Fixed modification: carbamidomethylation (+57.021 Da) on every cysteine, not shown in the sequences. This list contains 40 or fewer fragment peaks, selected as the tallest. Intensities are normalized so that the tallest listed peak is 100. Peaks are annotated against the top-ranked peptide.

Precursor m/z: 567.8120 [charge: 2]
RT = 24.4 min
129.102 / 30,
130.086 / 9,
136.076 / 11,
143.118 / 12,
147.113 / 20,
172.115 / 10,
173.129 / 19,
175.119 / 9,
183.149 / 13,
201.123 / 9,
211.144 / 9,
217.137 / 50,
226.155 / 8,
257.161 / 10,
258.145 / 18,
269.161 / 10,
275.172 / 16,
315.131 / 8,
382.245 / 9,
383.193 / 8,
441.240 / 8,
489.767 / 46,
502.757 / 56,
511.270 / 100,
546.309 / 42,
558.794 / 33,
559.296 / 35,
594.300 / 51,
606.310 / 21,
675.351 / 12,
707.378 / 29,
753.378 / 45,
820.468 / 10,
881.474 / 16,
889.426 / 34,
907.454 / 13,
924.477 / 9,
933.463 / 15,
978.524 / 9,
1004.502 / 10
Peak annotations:
129.10	a1
130.09	y1-NH3
147.11	y1
226.16	a2
257.16	y2-H2O
258.15	y2-NH3
275.17	y2
382.25	b3
441.24	y7++
489.77	y8++
559.30	parent-NH3++
606.31	y5
753.38	y6
881.47	y7
978.52	y8
Putative peptide: [+43.0058]-LPKFTTEQK 70%; alternatively LPK[+43.0058]FTTEQK 20%
Positional isomers that this scan does not fully resolve.
Precursor neutral mass: 1133.609 Da

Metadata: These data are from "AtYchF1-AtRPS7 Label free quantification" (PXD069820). Sample origin: Arabidopsis thaliana. Label-free proteomics of Arabidopsis seedlings overexpressing AtYchF1 or AtRPS7 in their respective knockdown mutant backgrounds. Lines expressing interaction-deficient mutant forms are included to assess the functional significance of the YchF1–RPS7 interaction, with Columbia wild type as a control. Recorded for this sample: material: whole seedlings; time: 11 days old. Proteins were digested with trypsin. Spectra were acquired by HCD fragmentation; the instrument was Orbitrap Fusion Lumos.